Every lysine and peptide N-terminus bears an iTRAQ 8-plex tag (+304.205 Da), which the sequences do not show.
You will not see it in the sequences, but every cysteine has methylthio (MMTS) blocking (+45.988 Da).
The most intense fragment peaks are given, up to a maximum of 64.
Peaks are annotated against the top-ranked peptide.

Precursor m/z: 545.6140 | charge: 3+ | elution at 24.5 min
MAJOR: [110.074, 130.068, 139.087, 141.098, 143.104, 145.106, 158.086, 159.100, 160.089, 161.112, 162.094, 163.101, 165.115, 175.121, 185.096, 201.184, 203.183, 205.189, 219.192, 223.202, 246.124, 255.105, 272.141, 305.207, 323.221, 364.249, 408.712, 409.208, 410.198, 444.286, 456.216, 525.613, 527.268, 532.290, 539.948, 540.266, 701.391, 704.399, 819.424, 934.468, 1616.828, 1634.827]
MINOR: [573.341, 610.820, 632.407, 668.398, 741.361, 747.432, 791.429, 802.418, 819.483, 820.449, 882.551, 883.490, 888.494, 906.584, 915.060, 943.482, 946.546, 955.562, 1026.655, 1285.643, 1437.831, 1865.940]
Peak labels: 175.121 (y1 +R) | 701.391 (y5) | 408.712 (y6^2 +D) | 704.399 (b4) | 819.424 (b5 +D) | 934.468 (b6 +D) | 527.268 (y4-18) | 802.418 (b5-17) | 539.948 (p-17^3)
Leading candidate: RGADDDRPSWR (confidence 0.90)
Mods: only the fixed ones
Theoretical neutral mass: 1633.8228 Da
Error: -1.6 ppm
Matched intensity: 17%
Bonds covered: 4 of 10
Measured neutral mass: 1633.820 Da
Residues the ladder does not order: R1-D4, R7-W10

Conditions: The analysed material came from Homo sapiens. Recorded for this sample: strain: Calu-3; material: cells. Digestion was done with trypsin. Instrument | TripleTOF 5600.